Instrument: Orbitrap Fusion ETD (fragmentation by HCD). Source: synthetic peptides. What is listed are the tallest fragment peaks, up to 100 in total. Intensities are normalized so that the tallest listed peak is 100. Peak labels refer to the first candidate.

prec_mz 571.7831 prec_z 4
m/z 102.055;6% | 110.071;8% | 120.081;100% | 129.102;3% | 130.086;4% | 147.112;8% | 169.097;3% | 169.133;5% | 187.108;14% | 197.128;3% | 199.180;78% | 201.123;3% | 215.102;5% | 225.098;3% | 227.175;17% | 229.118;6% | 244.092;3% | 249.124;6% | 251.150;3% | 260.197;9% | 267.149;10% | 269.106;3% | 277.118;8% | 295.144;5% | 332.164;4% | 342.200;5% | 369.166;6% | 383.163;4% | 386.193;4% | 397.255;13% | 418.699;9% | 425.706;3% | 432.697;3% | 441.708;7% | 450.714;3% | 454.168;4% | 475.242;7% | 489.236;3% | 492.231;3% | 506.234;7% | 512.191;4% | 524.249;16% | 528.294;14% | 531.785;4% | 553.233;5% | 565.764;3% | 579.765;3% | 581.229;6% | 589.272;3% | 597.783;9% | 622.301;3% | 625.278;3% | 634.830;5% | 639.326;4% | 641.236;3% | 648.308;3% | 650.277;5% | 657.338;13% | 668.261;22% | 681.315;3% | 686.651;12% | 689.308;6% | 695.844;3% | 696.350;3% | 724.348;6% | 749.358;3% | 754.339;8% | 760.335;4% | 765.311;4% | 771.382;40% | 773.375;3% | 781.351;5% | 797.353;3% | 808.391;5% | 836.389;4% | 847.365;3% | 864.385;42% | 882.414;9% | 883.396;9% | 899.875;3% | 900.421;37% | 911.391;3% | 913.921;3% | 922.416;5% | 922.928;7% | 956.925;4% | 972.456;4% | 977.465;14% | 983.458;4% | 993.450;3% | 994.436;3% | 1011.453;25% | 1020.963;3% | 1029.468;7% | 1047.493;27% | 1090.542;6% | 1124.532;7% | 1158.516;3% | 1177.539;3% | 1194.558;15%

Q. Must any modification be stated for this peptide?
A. Nope.

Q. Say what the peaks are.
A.
102.06 → imm. E
110.07 → imm. H
120.08 → imm. F
129.10 → y1-H2O
130.09 → y1-NH3
147.11 → y1
169.13 → int(PV-CO)
187.11 → int(DV-CO)
197.13 → int(PV)
199.18 → a2
201.12 → int(ID-CO)
215.10 → int(DV)
225.10 → int(HS)
227.18 → b2
229.12 → int(ID)
244.09 → int(EN)
249.12 → int(FE-CO)
251.15 → int(HL)
260.20 → y2
267.15 → int(FF-CO)
269.11 → int(MH)
277.12 → int(FE)
295.14 → int(FF)
342.20 → b3
386.19 → y6++
397.26 → y3
441.71 → y7-H2O++
450.71 → y7++
454.17 → int(NDHS)
512.19 → int(NEMH)
524.25 → y8++
528.29 → y4
589.27 → y9-NH3++
597.78 → y9++
639.33 → y5-H2O
648.31 → y16+++
657.34 → y5
686.65 → y17+++
695.84 → y11++
696.35 → y11++ iso1
724.35 → y18+++
771.38 → y6
882.41 → y7-H2O
883.40 → y7-NH3
900.42 → y7
922.42 → y15++
922.93 → y15++ iso1
1020.96 → y17-NH3++
1029.47 → y17++
1047.49 → y8
1090.54 → b10
1177.54 → y9-NH3
1194.56 → y9

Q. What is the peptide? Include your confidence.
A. IIDVNDHSPVFFENEMHLK
Certainty: high
Could also be: -

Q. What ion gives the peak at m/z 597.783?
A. That peak, m/z 597.783, is y9++: the last 9 residues (FFENEMHLK), charge 2+.

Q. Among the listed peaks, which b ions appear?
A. b2, b3 and b10.

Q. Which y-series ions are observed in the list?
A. y1, y2, y3, y4, y5, y6, y7, y8, y9, y11, y15, y16, y17 and y18.